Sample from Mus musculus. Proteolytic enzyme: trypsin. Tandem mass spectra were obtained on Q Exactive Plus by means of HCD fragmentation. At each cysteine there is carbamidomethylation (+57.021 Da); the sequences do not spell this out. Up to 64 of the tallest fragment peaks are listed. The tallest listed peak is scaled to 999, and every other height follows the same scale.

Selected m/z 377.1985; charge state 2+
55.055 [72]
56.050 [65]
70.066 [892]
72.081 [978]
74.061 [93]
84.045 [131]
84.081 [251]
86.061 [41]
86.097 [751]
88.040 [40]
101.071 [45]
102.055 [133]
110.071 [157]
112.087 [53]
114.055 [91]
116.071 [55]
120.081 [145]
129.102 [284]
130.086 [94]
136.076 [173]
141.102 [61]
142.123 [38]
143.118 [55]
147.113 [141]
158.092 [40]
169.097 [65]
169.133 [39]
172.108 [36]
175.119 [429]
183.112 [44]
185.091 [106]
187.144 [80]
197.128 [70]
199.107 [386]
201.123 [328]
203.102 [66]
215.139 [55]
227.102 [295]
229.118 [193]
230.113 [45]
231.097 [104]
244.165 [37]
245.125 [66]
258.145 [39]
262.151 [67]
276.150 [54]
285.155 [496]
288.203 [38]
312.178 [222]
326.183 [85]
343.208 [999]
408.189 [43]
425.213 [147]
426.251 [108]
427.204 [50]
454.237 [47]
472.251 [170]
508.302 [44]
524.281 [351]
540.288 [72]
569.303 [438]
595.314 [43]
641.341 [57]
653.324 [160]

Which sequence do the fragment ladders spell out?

For precursor m/z 377.1985 and charge 2+: neutral mass 752.382 Da.

y series | from C-terminus | start H2O + H+ (19.018):
y1 175.119: +156.101 = R
y3 343.208: +168.089 = a gap that fits A + P (order open)
y4 472.251: +129.043 = E
y5 569.303: +97.052 = P
Step from the final y ion to the whole peptide (MH+): 184.09 = a gap that fits P + S (order open)

b series, N-terminal residue first, counted from a proton (1.007):
b1 114.055: +113.048 = A with the terminal +42.01
b2 185.091: +71.036 = A

That gives [Acetyl]-AAPE(168.089 Da)R; these steps do not settle the rest.

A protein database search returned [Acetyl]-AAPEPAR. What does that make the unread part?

PA accounts for the 168.089 gap (calc. 168.090).
The peptide's calculated mass is 752.382 Da.

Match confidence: almost certain
Peak assignments: y(1) +R at 175.119 | y(3) +PA at 343.208 | y(4) +E at 472.251 | y(5) +P at 569.303 | y(5)++ at 285.155 | b(1) +[Acetyl]-A at 114.055 | b(2) +A at 185.091 | y(1)-NH3 at 158.092 | y(3)-NH3 at 326.183 | y(4)-H2O at 454.237 | y(5)-H2O++ at 276.150 | a(1) at 86.061 | P immonium at 70.066 | E-H2O immonium at 84.045 | E immonium at 102.055 | R-NH3 immonium at 112.087